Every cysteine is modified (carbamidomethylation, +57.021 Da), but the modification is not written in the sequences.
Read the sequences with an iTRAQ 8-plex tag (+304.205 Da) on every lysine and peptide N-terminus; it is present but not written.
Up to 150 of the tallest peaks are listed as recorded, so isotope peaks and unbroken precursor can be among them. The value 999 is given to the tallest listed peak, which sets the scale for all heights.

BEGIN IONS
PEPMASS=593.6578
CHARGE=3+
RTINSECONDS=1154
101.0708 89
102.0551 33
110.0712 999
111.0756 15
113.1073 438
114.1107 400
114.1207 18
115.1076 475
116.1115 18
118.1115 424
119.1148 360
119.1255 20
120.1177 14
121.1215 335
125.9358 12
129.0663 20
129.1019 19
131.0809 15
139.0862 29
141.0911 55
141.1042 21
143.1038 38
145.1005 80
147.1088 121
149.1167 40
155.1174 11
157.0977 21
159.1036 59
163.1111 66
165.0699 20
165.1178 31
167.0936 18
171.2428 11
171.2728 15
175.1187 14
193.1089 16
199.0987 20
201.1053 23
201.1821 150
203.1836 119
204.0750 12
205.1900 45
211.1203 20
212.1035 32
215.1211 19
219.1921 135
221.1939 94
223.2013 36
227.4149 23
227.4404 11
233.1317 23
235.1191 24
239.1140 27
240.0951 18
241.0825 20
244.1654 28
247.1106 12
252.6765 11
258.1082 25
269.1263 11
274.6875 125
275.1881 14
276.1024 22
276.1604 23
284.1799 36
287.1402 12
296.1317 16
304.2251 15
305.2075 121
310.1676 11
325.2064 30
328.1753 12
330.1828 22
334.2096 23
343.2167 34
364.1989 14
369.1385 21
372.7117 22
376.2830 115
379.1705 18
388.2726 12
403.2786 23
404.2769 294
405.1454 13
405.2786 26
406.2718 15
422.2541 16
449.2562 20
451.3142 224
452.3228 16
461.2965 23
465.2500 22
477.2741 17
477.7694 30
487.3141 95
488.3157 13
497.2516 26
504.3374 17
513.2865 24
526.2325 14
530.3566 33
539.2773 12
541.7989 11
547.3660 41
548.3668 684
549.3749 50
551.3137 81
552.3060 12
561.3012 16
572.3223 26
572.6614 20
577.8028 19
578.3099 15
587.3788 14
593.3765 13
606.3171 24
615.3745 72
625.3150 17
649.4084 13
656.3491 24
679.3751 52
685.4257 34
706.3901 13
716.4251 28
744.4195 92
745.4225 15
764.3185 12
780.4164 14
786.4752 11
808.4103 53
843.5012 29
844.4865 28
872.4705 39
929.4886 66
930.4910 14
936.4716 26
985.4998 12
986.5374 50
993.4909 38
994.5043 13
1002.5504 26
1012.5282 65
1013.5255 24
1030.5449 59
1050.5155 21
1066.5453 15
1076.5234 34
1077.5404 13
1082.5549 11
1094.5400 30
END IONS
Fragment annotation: 101.0708: imm Q, 102.0551: imm E, 110.0712: imm H, 111.0756: imm H 13C, 113.1073: reporter ion, 114.1107: reporter ion, 114.1207: reporter ion, 115.1076: reporter ion, 116.1115: reporter ion, 118.1115: reporter ion, 119.1148: reporter ion, 120.1177: reporter ion, 121.1215: reporter ion, 235.1191: int HP, 239.1140: int TH, 240.0951: int QE-18, 258.1082: int QE, 274.6875: y2^2, 275.1881: y2^2 13C, 296.1317: int GTH, 343.2167: y3^2, 376.2830: a1, 404.2769: b1, 405.2786: b1 13C, 422.2541: y5^2, 451.3142: y1, 477.2741: y6-18^2, 477.7694: y6-17^2, 487.3141: b2-64, 488.3157: b2-64 13C, 530.3566: y2-18, 541.7989: y7-18^2, 548.3668: y2, 549.3749: y2 13C, 551.3137: b2, 572.3223: prec-64^3, 572.6614: prec-64^3 13C, 606.3171: y8-17^2, 615.3745: b3-64, 679.3751: b3, 685.4257: y3, 744.4195: b4-64, 745.4225: b4-64 13C, 780.4164: a4, 786.4752: y4, 808.4103: b4, 843.5012: y5, 872.4705: b5-64, 929.4886: b6-64, 930.4910: b6-64 13C, 936.4716: b5, 993.4909: b6, 1030.5449: b7-64, 1066.5453: a7, 1076.5234: b7-18, 1094.5400: b7
Putative peptide: VM(ox)QEQGTHPK 0.99
PTMs: oxidation on M2
Elemental formula: C62[13C]14H127N21[15N]2O23S
Calculated mass: 1777.9606 Da
Error: -5.1 ppm
Intensity explained: 70%
Cleavages seen: 9 of 9
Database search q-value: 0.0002
Precursor neutral mass: 1777.952 Da

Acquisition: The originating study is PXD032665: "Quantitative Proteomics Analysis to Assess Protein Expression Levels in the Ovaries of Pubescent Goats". The specimen is from Capra hircus. Conditions of this sample: strain: Anhui white goat; material: ovary; itraq mix: prepubertal and pubertal ovaries. Proteins were cut into peptides with trypsin. The peptides were measured on Q Exactive HF.